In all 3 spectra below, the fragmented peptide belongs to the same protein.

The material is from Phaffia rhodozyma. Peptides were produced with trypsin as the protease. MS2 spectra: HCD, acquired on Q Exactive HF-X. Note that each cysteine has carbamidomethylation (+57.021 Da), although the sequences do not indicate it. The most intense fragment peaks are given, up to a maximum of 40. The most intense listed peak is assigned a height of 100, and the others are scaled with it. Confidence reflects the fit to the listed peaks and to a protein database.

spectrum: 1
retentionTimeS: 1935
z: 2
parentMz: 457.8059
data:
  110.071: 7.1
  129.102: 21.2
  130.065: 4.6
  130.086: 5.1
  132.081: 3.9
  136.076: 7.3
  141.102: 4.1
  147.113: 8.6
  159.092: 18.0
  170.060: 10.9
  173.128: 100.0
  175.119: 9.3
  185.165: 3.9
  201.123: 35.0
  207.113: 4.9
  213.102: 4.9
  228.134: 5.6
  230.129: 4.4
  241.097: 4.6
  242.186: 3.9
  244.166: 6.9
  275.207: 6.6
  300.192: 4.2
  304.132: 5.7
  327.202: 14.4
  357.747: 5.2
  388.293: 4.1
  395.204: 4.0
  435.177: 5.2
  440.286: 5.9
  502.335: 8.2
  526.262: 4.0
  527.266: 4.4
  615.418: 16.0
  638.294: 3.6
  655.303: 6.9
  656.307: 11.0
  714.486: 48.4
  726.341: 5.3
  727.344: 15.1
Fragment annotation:
129.102 → y1-H2O
130.086 → y1-NH3
147.113 → y1
173.128 → a2
201.123 → b2
228.134 → internal LN
242.186 → internal LK
275.207 → y2
300.192 → b3
327.202 → internal VLN
357.747 → y6++
388.293 → y3
440.286 → internal VLNL
502.335 → y4
615.418 → y5
714.486 → y6
Peptide candidates:
1) TVVLNLKK 0.99

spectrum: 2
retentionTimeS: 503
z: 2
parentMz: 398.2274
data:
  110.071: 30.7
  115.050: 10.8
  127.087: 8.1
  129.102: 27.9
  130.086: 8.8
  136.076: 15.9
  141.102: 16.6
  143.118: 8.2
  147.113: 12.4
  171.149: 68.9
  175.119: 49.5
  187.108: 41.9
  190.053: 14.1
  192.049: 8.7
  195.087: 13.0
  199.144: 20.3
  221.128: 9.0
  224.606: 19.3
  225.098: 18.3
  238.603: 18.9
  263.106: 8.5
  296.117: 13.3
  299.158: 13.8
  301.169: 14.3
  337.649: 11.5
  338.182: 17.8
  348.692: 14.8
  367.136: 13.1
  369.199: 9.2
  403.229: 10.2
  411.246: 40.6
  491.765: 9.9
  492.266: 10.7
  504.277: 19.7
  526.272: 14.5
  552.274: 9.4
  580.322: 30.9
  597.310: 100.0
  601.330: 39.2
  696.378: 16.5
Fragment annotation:
110.071 → imm. H
171.149 → a2
175.119 → y1
199.144 → b2
299.158 → y5++
348.692 → y6++
411.246 → y3
526.272 → y4
597.310 → y5
696.378 → y6
Peptide candidates:
1) VVADHVR 0.99

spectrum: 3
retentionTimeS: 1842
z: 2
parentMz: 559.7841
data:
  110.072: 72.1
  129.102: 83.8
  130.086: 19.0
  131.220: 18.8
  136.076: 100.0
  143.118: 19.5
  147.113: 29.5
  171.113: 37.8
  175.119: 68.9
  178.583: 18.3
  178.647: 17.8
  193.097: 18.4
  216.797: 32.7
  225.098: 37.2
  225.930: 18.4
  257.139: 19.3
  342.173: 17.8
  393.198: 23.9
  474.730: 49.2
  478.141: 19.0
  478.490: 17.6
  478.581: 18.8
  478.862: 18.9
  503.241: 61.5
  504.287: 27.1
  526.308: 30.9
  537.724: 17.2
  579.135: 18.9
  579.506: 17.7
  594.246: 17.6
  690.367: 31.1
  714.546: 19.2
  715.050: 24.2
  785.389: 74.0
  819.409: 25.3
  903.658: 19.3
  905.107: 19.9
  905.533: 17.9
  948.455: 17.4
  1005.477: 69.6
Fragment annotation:
143.118 → a2
171.113 → b2
175.119 → y1
474.730 → y6++
503.241 → y7++
504.287 → y3
690.367 → y4
819.409 → y5
948.455 → y6
1005.477 → y7
Peptide candidates:
1) LGEEWSK(gg)R 0.99

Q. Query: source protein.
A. Alanine--tRNA ligase (ALA1, A0A0F7SI79).

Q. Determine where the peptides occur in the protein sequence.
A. VVADHVR (310-316), LGEEWSKR (772-779), TVVLNLKK (871-878).

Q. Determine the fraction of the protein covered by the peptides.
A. Covered residues: 23/961 (2%).